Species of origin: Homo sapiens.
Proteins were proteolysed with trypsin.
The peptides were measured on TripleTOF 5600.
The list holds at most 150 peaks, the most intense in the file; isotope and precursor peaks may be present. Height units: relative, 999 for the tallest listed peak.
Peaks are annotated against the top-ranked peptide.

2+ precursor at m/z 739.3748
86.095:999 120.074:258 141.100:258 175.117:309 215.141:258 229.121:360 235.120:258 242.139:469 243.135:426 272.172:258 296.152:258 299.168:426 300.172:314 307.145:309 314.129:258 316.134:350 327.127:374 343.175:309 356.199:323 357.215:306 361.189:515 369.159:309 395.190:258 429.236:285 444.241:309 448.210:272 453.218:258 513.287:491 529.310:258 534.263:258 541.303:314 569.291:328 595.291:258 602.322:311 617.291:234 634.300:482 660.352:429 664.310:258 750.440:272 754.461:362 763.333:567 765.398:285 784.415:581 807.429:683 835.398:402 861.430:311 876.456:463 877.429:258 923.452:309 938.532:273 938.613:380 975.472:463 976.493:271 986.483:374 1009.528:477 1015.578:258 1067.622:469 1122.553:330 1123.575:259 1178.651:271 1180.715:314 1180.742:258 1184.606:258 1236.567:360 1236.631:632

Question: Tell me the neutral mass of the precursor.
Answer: From (m/z − 1.00728) × 2 we get 1476.735 Da.

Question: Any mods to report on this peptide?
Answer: No, none to report.

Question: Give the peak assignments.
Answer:
| m/z | ion |
|---|---|
| 448.210 | y4 |
| 763.333 | y6 |
| 975.472 | y8 |
| 1122.553 | y9 |
| 1236.567 | y10 |
| 356.199 | b3 |
| 602.322 | b5 |
| 86.095 | Imm-L/I |

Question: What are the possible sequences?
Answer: IQNFVLEWDEGK
Probability: 99%

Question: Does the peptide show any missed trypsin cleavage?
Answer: Missed cleavages: none.

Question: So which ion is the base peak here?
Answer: m/z 86.095 is Imm-L/I: the immonium ion of leucine or isoleucine.

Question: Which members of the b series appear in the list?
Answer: b3 and b5.